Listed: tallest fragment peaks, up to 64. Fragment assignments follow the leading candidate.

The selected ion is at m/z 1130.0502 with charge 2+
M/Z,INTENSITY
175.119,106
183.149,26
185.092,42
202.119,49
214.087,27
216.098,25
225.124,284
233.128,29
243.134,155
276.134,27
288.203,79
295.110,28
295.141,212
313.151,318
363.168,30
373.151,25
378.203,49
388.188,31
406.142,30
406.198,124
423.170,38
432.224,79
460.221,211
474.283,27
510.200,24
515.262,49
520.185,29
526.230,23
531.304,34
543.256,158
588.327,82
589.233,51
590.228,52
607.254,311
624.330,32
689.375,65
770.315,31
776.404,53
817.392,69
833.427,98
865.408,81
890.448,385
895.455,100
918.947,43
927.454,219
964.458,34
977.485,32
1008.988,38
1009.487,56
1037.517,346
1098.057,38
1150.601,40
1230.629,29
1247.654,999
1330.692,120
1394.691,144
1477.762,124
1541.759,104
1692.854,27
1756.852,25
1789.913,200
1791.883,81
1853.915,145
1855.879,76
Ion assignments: 175.119 y1 +R | 288.203 y2 +L | 474.283 y3 +W | 531.304 y4 +G | 588.327 y5 +G | 689.375 y6 +T | 776.404 y7 +S | 833.427 y8 +G | 890.448 y9 +G | 1037.517 y10 +F | 1150.601 y11 +I | 1247.654 y12 +P | 624.330 y12^2+ | 1394.691 y13 +M(+15.99) | 1541.759 y14 +F | 1756.852 y16 +SQ | 1853.915 y17 +P | 927.454 y17^2+ | 1008.988 y18^2+ +Y | 243.134 b2 +(+42.01)-SL | 406.198 b3 +Y | 865.408 b7 | 1230.629 y12-NH3 | 1330.692 y13-CH4SO | 1477.762 y14-CH4SO | 1692.854 y16-CH4SO | 1789.913 y17-CH4SO | 895.455 y17-CH4SO^2+ | 918.947 y17-NH3^2+ | 225.124 b2-H2O | 388.188 b3-H2O | 378.203 a3 | 1098.057 precursor-CH4SO^2+ | 185.092 int. PS | 216.098 int. SQ | 276.134 int. QF | 295.110 int. FM(+15.99) | 295.141 int. PSQ-H2O | 313.151 int. PSQ | 363.168 int. SQF | 423.170 int. QFM(+15.99) | 460.221 int. PSQF | 510.200 int. SQFM(+15.99) | 607.254 int. PSQFM(+15.99) | 1009.487 y18^2+ isotope
ID: (+42.01)-SLYPSQFM(+15.99)PIFGGSTGGWLR (prob. 0.99)
Modifications: acetylation on the N-terminus and oxidation on M8
Formula: C105H151N25O29S
Theoretical neutral mass: 2258.0830 Da
Mass error: +1.2 ppm
Matched intensity: 86%
Cleavages seen: 17 of 19
From protein: Photosystem I reaction center subunit II (psaD, D1J785)
Location: 2-21

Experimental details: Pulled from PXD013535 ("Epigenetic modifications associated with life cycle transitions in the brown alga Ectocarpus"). Material from Ectocarpus siliculosus was analysed. Recorded for this sample: strain: Ec32; material: histones from isolated nuclei; extract: acid-extracted histones, SDS-PAGE gel band, protease digest. Digested with trypsin. MS instrument: Q Exactive HF-X | fragmentation: HCD.